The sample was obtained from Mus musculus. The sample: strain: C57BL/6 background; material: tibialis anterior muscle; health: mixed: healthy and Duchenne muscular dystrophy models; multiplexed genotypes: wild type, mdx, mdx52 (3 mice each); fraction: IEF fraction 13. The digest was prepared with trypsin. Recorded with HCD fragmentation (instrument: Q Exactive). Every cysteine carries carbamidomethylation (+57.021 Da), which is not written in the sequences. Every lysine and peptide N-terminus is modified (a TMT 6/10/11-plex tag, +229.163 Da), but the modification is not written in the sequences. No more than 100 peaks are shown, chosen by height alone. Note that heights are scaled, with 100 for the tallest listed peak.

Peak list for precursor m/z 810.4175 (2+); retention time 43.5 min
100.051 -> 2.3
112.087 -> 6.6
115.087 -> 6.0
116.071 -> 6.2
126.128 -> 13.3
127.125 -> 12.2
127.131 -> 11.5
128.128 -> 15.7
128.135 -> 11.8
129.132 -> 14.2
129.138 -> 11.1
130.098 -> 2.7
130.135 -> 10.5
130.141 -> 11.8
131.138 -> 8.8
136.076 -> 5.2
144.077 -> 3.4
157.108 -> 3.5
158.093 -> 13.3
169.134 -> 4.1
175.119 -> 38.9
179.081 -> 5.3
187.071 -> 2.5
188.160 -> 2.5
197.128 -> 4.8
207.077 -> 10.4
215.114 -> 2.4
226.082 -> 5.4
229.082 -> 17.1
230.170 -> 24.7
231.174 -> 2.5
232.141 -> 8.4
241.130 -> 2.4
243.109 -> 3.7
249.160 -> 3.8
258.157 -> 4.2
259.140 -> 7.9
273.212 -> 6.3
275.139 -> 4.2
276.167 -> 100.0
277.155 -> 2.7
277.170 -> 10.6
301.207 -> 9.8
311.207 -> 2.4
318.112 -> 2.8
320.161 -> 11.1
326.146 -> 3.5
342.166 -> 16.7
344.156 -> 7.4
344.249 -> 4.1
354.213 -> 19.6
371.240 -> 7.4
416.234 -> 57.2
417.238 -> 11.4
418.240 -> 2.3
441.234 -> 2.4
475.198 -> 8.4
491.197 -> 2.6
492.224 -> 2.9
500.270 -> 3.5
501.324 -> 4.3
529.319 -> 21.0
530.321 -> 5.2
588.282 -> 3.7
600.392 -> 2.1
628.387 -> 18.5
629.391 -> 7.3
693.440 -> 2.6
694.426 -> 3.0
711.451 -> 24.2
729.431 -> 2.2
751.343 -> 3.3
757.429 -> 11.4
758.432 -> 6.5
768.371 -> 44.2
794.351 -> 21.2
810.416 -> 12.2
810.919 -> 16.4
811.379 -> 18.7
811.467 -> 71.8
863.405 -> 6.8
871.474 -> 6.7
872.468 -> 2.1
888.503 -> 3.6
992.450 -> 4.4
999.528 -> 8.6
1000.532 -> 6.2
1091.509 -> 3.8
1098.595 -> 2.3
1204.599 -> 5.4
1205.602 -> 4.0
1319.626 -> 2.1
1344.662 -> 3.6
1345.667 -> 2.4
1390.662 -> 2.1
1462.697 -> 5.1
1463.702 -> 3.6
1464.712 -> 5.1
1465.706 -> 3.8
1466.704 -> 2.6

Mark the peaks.
y1 175.119, y2 276.167, y7 863.405, y8 992.450, y9 1091.509, y10 1204.599, y11 1319.626, b1 301.207, b2 416.234, b3 529.319, b4 628.387, b5 757.429, b6 871.474, b7 999.528, b8 1098.595, b10 1344.662, y1-18 157.108, y1-17 158.093, y2-18 258.157, y2-17 259.140, a1 273.212, a3 501.324, a4 600.392, a5 729.431, precursor^2 810.416, internal-NQ-28 215.114, internal-NQ 243.109, immonium R-17 112.087, cleaved tag 230.170, tag reporter 126.128, tag reporter 127.125, tag reporter 127.131, tag reporter 128.128, tag reporter 128.135, tag reporter 129.132, tag reporter 129.138, tag reporter 130.135, tag reporter 130.141, tag reporter 131.138, cleaved tag M+1 231.174, y2 M+1 277.170, b2 M+1 417.238, b2 M+2 418.240, b3 M+1 530.321, b4 M+1 629.391, b5 M+1 758.432, precursor^2 M+1 810.919, b7 M+1 1000.532, y10 M+1 1205.602, b10 M+1 1345.667

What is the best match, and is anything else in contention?
ADIVENQVMDTR (confidence 99%)

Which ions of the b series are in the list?
b1, b2, b3, b4, b5, b6, b7, b8 and b10.

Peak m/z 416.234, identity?
m/z 416.234: b2, the first 2 residues (AD), charge 1+.

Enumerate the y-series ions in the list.
y1, y2, y7, y8, y9, y10 and y11.